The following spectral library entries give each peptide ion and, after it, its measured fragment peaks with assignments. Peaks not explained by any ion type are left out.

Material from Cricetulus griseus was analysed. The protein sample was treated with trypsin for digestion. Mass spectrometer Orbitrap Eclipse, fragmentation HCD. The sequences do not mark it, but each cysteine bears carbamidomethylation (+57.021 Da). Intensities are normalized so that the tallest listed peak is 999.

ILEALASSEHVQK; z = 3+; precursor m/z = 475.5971
129.102 155 = y_1-H2O
130.086 94 = y_1-NH3
147.113 179 = y_1
157.134 210 = internal-AL-CO
173.092 155 = internal-EA-CO
183.077 96 = internal-EA-H2O
185.129 186 = internal-AL
199.181 999 = a_2
201.087 351 = internal-EA
215.139 176 = internal-LE-CO
227.176 360 = b_2
243.134 252 = internal-LE
257.161 69 = y_2-H2O
258.145 109 = y_2-NH3
275.172 116 = y_2
296.161 195 = internal-LEA-H2O
314.172 396 = internal-LEA
374.241 108 = y_3
385.209 59 = internal-EALA
407.707 153 = y_7^2
441.174 61 = internal-SSEH
443.226 208 = y_8^2
499.768 177 = y_9^2
511.300 170 = y_4
535.287 162 = y_10^2
590.803 174 = y_11-H2O^2
599.808 133 = y_11^2
640.342 82 = y_5
656.350 86 = y_12^2
727.374 287 = y_6
796.397 61 = y_7-H2O
814.406 823 = y_7
867.432 74 = y_8-H2O
885.443 926 = y_8
998.526 215 = y_9
1069.564 169 = y_10
Certainty: 0.99

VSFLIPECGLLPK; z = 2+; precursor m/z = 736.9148
129.102 23 = y_1-H2O
147.113 24 = y_1
187.108 24 = b_2
199.180 35 = internal-LI-CO
227.176 35 = internal-LI
233.165 43 = internal-FL-CO
235.108 50 = internal-SF
244.166 62 = y_2
261.160 65 = internal-FL
316.166 233 = b_3-H2O
330.181 19 = internal-SFL-H2O
331.144 28 = internal-CGL
334.176 200 = b_3
348.192 149 = internal-SFL
357.250 23 = y_3
374.245 17 = internal-FLI
387.134 17 = internal-PEC
419.266 142 = a_4
429.250 38 = b_4-H2O
444.156 14 = internal-PECG
444.228 23 = internal-CGLL
447.261 198 = b_4
457.245 60 = y_8^2
461.276 89 = internal-SFLI
513.786 16 = y_9^2
532.350 40 = a_5
542.334 22 = b_5-H2O
557.240 81 = internal-PECGL
560.345 40 = b_5
670.324 226 = internal-PECGLL
687.386 41 = y_6
816.432 17 = y_7
913.482 999 = y_8
1026.566 154 = y_9
1139.649 55 = y_10
Certainty: 0.99

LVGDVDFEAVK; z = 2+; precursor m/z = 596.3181
120.081 121 = imm. F
129.102 97 = y_1-H2O
147.113 59 = y_1
185.165 745 = a_2
213.160 249 = b_2
272.125 33 = internal-VGD
317.219 60 = y_3
446.263 37 = y_4
593.331 84 = y_5
708.357 101 = y_6
807.428 116 = y_7
979.477 999 = y_9
1078.546 109 = y_10
Certainty: 0.99

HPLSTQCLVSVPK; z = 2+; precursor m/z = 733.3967
129.102 103 = y_1-H2O
147.113 92 = y_1
173.129 44 = internal-LS-CO
183.149 69 = internal-PL-CO
201.124 27 = internal-LS
211.144 50 = internal-PL
226.155 141 = y_2-H2O
235.119 461 = b_2
244.166 999 = y_2
330.193 148 = b_3-H2O
343.235 62 = y_3
348.204 45 = b_3
412.691 67 = b_7^2
430.267 84 = y_4
460.227 41 = b_8-H2O^2
469.233 83 = b_8^2
509.762 34 = b_9-H2O^2
518.768 58 = b_9^2
529.336 24 = y_5
553.279 81 = b_10-H2O^2
562.283 39 = b_10^2
655.863 34 = y_12-H2O^2
664.342 33 = b_6
664.868 289 = y_12^2
724.392 939 = prec-H2O^2
806.364 37 = b_7-H2O
824.374 86 = b_7
919.447 44 = b_8-H2O
937.458 92 = b_8
1018.515 43 = b_9-H2O
1031.555 40 = y_9
1036.529 100 = b_9
1105.549 210 = b_10-H2O
1118.590 183 = y_10
1123.559 99 = b_10
1194.632 40 = a_11
1204.617 338 = b_11-H2O
1222.627 169 = b_11
1231.674 198 = y_11
1328.726 116 = y_12
Certainty: 0.99